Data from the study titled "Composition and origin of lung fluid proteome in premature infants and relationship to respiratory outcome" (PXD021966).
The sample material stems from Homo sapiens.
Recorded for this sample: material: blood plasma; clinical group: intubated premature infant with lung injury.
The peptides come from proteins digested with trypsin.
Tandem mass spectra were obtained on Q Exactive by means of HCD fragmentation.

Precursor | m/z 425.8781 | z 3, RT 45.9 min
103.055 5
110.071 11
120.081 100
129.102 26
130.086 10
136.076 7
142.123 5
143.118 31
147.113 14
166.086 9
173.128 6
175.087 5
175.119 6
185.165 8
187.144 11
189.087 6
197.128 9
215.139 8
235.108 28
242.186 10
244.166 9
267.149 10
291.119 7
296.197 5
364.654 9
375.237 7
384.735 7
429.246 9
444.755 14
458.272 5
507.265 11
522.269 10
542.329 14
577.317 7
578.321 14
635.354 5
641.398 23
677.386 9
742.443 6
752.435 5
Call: DFTC[Carbamidomethyl]VH[Carbamidomethyl]QALK
Estimated probability: 0.35
Marked peaks: 120.081 is Imm-F, 235.108 is a2, 129.102 is y1-H2O, 147.113 is y1, 110.071 is Imm-H, 507.265 is y8++, 130.086 is y1-NH3, 242.186 is y2-H2O, 752.435 is y6